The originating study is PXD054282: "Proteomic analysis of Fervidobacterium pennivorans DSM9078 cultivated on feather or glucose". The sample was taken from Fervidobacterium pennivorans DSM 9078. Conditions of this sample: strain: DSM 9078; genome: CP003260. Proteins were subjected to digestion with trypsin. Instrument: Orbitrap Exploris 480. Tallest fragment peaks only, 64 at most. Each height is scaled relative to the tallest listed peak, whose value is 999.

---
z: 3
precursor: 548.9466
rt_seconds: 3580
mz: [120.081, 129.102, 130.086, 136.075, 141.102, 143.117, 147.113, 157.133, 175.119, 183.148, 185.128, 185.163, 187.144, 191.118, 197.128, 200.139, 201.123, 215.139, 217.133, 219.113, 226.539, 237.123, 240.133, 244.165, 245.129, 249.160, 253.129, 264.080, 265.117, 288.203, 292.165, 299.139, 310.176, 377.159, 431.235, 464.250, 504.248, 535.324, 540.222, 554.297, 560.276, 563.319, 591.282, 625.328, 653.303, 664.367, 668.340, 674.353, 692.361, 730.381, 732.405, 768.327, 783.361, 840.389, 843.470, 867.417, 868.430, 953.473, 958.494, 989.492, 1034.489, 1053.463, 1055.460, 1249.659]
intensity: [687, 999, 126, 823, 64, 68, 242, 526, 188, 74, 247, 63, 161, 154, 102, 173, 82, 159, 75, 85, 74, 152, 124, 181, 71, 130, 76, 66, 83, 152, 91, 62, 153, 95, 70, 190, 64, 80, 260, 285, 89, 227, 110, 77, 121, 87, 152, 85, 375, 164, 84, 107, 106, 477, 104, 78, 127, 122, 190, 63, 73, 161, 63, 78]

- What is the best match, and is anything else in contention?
  KYTAVELGDNPFYK 99%

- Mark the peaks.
  y1 at 147.113 | y2 at 310.176 | y4 at 554.297 | y5 at 668.340 | y6 at 783.361 | y7 at 840.389 | y8 at 953.473 | b2 at 292.165 | b4 at 464.250 | b5 at 563.319 | b6 at 692.361 | y1-18 at 129.102 | y1-17 at 130.086 | b6-18 at 674.353 | a5 at 535.324 | a6 at 664.367 | F immonium at 120.081 | Y immonium at 136.075

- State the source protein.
  Carbohydrate ABC transporter substrate-binding protein, CUT1 family (Ferpe_1718, H9UE31), residues 236 to 249.